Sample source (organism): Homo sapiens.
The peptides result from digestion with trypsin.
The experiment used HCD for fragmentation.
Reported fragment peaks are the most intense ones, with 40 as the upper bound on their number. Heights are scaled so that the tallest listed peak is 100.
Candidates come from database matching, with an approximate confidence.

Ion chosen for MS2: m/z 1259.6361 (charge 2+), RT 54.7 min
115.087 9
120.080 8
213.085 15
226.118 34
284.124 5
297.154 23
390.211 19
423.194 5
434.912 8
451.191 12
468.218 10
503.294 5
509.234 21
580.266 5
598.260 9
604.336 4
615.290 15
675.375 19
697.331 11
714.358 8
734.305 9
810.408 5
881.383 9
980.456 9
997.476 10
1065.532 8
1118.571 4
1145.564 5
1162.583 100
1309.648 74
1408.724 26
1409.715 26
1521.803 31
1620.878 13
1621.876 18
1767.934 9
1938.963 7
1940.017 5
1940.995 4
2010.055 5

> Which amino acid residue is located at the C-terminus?
Arginine [R].

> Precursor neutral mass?
By the relation M = (m/z − 1.00728) × 2, M is 2517.258 Da.

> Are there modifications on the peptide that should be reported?
No.

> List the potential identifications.
APDPQAGNFVLVFPFNEATLGASR [confident]

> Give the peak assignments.
1162.58  y11
1309.65  y12
226.12  int. PQ
1521.80  y14
1409.72  y13 isotope
1408.72  y13
297.15  int. PQA
509.23  b5
675.38  y7
390.21  y4
1621.88  y15 isotope
213.09  int. PD
615.29  int. PQAGNF
1620.88  y15
468.22  int. PQAGN
997.48  b10
1767.93  y16
881.38  b9-NH3
734.31  b8-NH3
980.46  b10-NH3
1065.53  y10
120.08  F immonium
503.29  y5
1145.56  y11-NH3
284.12  b3
580.27  b6
2010.06  y19
604.34  y6

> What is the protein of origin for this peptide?
Probable tubulin polyglutamylase TTLL2 (TTLL2, Q9BWV7), residues 548 to 571.

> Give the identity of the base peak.
What appears at m/z 1162.583 is y11, namely the last 11 residues (PFNEATLGASR), charge 1+.

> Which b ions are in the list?
b3, b5, b6 and b10.

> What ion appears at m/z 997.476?
m/z 997.476: b10, the first 10 residues (APDPQAGNFV), charge 1+.